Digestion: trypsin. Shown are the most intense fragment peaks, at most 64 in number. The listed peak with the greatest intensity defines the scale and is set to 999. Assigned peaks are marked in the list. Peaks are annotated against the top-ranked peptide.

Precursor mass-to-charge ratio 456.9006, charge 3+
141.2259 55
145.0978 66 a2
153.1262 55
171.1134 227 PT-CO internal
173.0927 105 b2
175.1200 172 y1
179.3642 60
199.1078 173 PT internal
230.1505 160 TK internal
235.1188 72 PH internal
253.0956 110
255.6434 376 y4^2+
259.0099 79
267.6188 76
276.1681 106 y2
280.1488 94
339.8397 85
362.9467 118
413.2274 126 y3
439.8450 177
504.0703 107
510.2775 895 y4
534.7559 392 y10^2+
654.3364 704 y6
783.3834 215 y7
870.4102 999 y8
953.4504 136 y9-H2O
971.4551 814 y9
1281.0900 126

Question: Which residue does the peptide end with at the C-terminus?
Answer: Arginine (R)

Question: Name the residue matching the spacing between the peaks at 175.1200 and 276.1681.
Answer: Peak-to-peak difference 101.0481; matches threonine (T), residue mass 101.0477.

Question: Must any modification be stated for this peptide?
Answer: None to report.

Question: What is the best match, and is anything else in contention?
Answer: ATKPTSEGSPHTR
Chance of being right: 99%
Next best: none found

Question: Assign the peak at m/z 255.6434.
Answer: At m/z 255.6434 the ion is y4^2+, which denotes the last 4 residues (PHTR), charge 2+.

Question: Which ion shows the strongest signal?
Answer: The peak at m/z 870.4102 is the ion y8, which here means the last 8 residues (SEGSPHTR), charge 1+.